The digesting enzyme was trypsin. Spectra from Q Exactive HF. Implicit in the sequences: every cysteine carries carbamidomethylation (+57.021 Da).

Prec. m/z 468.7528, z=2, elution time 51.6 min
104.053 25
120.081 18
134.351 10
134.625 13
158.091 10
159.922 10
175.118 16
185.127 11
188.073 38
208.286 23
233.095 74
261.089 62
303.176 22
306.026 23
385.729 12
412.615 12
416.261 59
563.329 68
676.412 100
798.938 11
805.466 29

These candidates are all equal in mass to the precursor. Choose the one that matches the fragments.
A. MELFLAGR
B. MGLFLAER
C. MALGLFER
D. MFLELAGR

Which one? A, MELFLAGR. The counts of b and y ions that match are 6 for A, 2 for B, 2 for C and 4 for D.

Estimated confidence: 0.99
Peak identities: [(676.412, "y6"), (233.095, "a2"), (563.329, "y5"), (261.089, "b2"), (416.261, "y4"), (104.053, "M immonium"), (303.176, "y3"), (120.081, "F immonium"), (175.118, "y1"), (185.127, "int LA"), (158.091, "y1-NH3")]